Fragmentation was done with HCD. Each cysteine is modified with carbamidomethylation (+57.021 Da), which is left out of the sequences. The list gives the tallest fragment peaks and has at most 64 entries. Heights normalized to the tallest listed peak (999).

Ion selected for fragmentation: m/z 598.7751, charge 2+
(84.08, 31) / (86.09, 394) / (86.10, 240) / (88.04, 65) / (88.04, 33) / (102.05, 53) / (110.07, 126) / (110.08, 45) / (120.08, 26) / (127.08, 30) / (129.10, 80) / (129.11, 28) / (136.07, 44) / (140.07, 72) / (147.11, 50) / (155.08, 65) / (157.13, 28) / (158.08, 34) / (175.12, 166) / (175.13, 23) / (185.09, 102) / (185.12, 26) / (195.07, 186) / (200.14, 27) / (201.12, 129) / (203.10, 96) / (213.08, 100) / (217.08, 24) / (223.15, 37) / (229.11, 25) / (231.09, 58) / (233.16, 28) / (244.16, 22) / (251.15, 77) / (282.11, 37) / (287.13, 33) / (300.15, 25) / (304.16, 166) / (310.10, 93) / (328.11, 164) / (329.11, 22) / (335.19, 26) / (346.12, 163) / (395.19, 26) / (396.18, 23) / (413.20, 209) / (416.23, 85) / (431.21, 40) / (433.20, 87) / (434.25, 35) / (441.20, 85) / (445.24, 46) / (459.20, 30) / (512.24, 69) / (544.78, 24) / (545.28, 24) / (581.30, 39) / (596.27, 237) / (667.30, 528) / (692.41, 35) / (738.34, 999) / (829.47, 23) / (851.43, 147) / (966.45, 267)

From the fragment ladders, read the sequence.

Precursor neutral mass is 1195.536 Da (m/z 598.7751, charge state 2+).

With water plus a proton (19.018) as the starting point, the y ladder from the C-terminus reads:
y2 304.16: +285.14 = possibly E + R, or V + W
y3 433.20: +129.04 = E
y4 596.27: +163.07 = Y
y5 667.30: +71.03 = A
y6 738.34: +71.04 = A
y7 851.43: +113.09 = L/I
y8 966.45: +115.02 = D
From: last y ion; to: whole peptide (MH+); difference: 230.09 = possibly E + T, or M + V

Series: b; read from: N-terminus; start: a proton (1.007):
b(n) 346.12: +345.11 = a gap, not read here
b(n) 459.20: +113.08 = L/I

So far the sequence reads {230.09}DLAAYE{285.14}, with masses in place of the unread parts. Each L may be isoleucine.

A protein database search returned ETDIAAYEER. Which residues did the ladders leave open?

Gap 230.09 -> ET (230.090)
Gap 285.14 -> ER (285.144)
Whole peptide: calculated 1195.536 Da, measured 1195.536.

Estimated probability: 99%
Ion assignments:
imm(L/I): 86.09
y2: 304.16
b3-H2O: 328.11
b3: 346.12
a4: 431.21
y3: 433.20
b4-H2O: 441.20
b4: 459.20
b5-H2O: 512.24
y4: 596.27
y5: 667.30
y6: 738.34
y7: 851.43
y8: 966.45